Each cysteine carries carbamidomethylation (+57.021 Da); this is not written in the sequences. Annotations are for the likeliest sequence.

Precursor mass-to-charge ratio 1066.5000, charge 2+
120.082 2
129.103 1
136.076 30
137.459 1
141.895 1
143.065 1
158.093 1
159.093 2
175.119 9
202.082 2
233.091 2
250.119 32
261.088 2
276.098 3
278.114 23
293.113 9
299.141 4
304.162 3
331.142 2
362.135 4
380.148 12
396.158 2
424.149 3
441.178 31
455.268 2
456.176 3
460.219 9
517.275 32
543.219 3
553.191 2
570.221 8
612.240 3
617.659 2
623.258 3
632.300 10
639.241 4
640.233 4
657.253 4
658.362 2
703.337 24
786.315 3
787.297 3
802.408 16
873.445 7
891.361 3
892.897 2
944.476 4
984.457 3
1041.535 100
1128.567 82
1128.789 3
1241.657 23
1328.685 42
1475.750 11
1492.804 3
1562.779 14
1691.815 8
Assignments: imm F at 120.082, imm Y at 136.076, y1-17 at 158.093, y1 at 175.119, a2 at 250.119, b2-17 at 261.088, b2 at 278.114, internal YE at 293.113, y2 at 304.162, internal YES-18 at 362.135, internal YES at 380.148, b3-17 at 424.149, b3 at 441.178, internal YYE at 456.176, y4 at 517.275, b4-17 at 553.191, b4 at 570.221, y5 at 632.300, b5-18 at 639.241, b5-17 at 640.233, b5 at 657.253, y6 at 703.337, b6-18 at 786.315, b6-17 at 787.297, y7 at 802.408, y8 at 873.445, b7 at 891.361, y9 at 944.476, y10 at 1041.535, y11 at 1128.567, y12 at 1241.657, y13 at 1328.685, y14 at 1475.750, y15 at 1562.779, y16 at 1691.815
Potential peptides:
  NYYESFSLSPAAVADNVER	99%
Mass error: -0.2 ppm | Explained intensity: 91% | Protein match: Bifunctional arginine demethylase and lysyl-hydroxylase JMJD6 (JMJD6, Q6NYC1) | Residues: 30-48 | Species: Homo sapiens

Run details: Organism of origin: Homo sapiens. Fragmented using HCD.